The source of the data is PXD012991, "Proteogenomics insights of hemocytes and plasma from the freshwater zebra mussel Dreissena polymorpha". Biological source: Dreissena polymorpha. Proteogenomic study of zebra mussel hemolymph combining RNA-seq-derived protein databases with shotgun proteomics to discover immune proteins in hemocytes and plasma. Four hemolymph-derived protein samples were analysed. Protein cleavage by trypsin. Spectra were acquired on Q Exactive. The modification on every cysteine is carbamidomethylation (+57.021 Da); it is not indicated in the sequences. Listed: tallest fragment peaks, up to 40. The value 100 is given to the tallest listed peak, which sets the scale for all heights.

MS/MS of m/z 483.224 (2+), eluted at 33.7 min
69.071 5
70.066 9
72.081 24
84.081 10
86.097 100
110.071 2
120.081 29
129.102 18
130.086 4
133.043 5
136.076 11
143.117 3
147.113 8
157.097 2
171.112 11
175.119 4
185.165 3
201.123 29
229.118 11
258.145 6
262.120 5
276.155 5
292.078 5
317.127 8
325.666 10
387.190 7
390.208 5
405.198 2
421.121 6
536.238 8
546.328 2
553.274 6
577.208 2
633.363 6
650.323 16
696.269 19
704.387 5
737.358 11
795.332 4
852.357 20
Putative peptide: IGVCMEEK
Match probability: 99%
Competing matches: none found
Modifications: only the fixed ones
Calculated mass: 964.4358 Da
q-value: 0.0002
Protein: Cytochrome c oxidase subunit 2 (COX2, A0A1P8NLX1)
Protein's organism: Dreissena polymorpha
Order taken from the database: none
Interpreted peaks: imm L/I 86.097, imm V 72.081, y7 852.357, y5 696.269, y1-H2O 129.102, b2 171.112, imm K-NH3 84.081, y1 147.113, y4 536.238, int GVC 317.127, y3-H2O 387.190, y2-H2O 258.145, int CME 421.121, int CM 292.078, y2 276.155, imm C(cam) 133.043, y6 795.332, y1-NH3 130.086, a2 143.117, y3 405.198, int GV 157.097